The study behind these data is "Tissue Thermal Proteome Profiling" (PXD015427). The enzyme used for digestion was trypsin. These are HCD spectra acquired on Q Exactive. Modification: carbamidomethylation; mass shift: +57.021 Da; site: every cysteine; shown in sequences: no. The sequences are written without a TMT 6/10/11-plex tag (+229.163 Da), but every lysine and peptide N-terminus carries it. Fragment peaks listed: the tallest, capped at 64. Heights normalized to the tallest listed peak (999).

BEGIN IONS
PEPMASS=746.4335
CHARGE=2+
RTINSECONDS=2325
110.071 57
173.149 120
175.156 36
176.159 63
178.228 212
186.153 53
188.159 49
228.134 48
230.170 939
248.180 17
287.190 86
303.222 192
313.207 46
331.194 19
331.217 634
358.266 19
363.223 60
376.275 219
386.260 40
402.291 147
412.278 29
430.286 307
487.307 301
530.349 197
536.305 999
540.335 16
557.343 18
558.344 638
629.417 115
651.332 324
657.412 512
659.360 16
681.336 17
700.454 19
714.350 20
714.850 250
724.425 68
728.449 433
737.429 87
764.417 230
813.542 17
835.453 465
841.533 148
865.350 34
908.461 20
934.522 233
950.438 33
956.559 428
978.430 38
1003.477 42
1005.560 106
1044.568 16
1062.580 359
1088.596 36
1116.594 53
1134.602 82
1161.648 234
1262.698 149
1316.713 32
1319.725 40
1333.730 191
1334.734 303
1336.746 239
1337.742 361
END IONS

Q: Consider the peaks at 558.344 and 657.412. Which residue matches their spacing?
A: The distance between the peaks is 99.068, which fits the residue mass of valine (V), 99.068.

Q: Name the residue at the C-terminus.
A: Lysine, written K.

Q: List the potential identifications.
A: TVGAVALDCK
Estimated confidence: 0.99

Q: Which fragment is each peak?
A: 536.305 = y2; 230.170 = cleaved tag; 558.344 = b4; 331.217 = b1; 657.412 = b5; 835.453 = y5; 728.449 = b6; 956.559 = b8; 1062.580 = y8; 651.332 = y3; 430.286 = b2; 487.307 = b3; 1161.648 = y9; 934.522 = y6; 764.417 = y4; 376.275 = y1; 530.349 = a4; 303.222 = a1; 841.533 = b7; 402.291 = a2; 629.417 = a5; 1005.560 = y7; 737.429 = parent-H2O++; 1116.594 = b9; 228.134 = internal VGA; 1088.596 = a9; 412.278 = b2-H2O; 700.454 = a6; 358.266 = y1-H2O; 813.542 = a7; 1044.568 = y8-H2O; 540.335 = b4-H2O

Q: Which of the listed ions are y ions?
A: y1, y2, y3, y4, y5, y6, y7, y8 and y9.

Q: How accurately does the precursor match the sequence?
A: The m/z should be 746.4339 in theory, so the error is -0.5 ppm.